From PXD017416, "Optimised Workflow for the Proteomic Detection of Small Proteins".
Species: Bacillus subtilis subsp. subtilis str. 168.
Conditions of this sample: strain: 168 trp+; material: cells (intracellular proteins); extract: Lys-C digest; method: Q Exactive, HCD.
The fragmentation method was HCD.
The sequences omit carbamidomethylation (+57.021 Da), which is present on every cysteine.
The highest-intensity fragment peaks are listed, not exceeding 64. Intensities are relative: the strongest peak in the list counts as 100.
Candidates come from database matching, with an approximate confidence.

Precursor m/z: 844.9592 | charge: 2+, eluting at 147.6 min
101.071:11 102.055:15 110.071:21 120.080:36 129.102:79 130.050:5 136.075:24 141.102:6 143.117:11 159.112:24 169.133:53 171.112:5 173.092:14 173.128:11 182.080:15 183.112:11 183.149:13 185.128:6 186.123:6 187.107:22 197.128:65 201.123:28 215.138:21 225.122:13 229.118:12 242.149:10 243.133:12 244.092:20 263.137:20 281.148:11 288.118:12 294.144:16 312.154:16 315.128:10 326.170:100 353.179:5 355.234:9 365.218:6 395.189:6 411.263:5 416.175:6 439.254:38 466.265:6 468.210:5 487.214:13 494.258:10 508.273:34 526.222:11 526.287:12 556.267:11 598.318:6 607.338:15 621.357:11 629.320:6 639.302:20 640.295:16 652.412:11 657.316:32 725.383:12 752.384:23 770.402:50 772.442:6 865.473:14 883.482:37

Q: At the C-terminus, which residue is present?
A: Tyrosine (Y).

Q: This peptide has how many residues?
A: Residue count: 16.

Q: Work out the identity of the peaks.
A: 182.080 [y1], 281.148 [y2], 173.092 [b2], 288.118 [b3], 416.175 [b4], 487.214 [b5], 657.316 [b7], 770.402 [b8], 883.482 [b9], 263.137 [y2-H2O], 526.222 [b6-H2O], 639.302 [b7-H2O], 640.295 [b7-NH3], 752.384 [b8-H2O], 865.473 [b9-H2O], 629.320 [a7], 242.149 [AGL internal], 315.128 [ADQ internal], 326.170 [PVE internal], 355.234 [AGLI internal], 439.254 [IPVE internal], 526.287 [PVEIS internal], 101.071 [immonium Q], 102.055 [immonium E], 136.075 [immonium Y]

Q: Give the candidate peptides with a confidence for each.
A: TADQAGLIIPVEISVY (prob. 0.99)

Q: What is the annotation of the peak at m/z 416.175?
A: That peak, m/z 416.175, is b4: the first 4 residues (TADQ), charge 1+.